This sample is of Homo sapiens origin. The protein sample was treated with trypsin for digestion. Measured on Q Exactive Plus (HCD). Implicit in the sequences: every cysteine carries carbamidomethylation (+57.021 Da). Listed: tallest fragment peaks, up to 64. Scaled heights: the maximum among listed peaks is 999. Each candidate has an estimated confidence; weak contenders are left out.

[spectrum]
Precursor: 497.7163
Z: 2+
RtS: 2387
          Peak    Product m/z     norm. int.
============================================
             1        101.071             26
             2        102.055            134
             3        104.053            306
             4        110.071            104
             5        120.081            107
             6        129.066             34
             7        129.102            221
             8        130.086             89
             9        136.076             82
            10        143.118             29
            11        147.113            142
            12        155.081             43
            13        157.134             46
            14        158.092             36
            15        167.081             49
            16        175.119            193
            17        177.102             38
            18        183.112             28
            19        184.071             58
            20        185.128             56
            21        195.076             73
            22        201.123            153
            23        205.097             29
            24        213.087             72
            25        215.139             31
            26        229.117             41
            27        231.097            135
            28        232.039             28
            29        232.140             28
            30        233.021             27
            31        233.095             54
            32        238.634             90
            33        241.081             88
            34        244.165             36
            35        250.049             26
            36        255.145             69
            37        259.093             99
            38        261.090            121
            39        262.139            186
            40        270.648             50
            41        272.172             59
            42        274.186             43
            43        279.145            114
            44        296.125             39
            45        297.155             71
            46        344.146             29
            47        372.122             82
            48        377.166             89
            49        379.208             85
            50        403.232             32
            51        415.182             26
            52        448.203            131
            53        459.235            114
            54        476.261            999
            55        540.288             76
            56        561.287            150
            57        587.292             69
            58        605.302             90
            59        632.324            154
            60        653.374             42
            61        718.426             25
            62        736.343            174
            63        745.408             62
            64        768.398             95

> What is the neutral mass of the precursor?
993.418 Da, where the mass equals 2 times (m/z − 1.00728).

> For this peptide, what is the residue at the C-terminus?
Arginine, written R.

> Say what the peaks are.
| m/z | ion |
|---|---|
| 102.055 | a1 |
| 104.053 | Imm-M |
| 120.081 | Imm-F |
| 155.081 | PG internal |
| 158.092 | y1-NH3 |
| 175.119 | y1 |
| 177.102 | GF-CO internal |
| 205.097 | GF internal |
| 231.097 | a2 |
| 233.095 | EM-CO internal |
| 238.634 | y4 2+ |
| 241.081 | b2-H2O |
| 259.093 | b2 |
| 261.090 | EM internal |
| 372.122 | b3-H2O |
| 379.208 | y3 |
| 459.235 | y4-NH3 |
| 476.261 | y4 |
| 587.292 | y5-H2O |
| 605.302 | y5 |
| 736.343 | y6 |

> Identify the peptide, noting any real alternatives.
{"EEMEPGFR": "90%"}

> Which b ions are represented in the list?
b2.